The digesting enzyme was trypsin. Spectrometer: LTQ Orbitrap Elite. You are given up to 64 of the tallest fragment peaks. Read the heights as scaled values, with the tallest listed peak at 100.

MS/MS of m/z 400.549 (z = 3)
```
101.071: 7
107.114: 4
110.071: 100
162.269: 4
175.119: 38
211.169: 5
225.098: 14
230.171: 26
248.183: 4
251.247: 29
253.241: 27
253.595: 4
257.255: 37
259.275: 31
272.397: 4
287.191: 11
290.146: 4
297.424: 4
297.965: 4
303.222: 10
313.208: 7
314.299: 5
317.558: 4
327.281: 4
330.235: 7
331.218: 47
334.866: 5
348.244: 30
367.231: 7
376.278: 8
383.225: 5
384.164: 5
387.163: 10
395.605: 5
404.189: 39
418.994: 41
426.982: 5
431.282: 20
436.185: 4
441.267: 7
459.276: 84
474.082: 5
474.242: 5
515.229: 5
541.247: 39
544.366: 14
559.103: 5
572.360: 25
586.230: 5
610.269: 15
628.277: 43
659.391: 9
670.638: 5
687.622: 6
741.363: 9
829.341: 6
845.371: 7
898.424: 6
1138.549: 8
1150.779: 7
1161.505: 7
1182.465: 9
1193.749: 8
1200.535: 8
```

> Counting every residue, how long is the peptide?
Number of residues: 8.

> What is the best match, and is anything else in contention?
(+229.16)-TQLSHNDR [confident, 99%]

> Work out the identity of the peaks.
imm(Q) 101.071; imm(H) 110.071; y1 175.119; int. SH 225.098; intact tag 230.171; y2 290.146; a1 303.222; b1 331.218; y3-NH3 387.163; y3 404.189; a2 431.282; b2-H2O 441.267; b2 459.276; y4 541.247; a3 544.366; b3 572.360; y5-H2O 610.269; y5 628.277; b4 659.391; y6 741.363

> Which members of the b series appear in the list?
b1, b2, b3 and b4.

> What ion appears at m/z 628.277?
m/z 628.277 represents y5, namely the last 5 residues (SHNDR), charge 1+.

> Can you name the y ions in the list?
y1, y2, y3, y4, y5 and y6.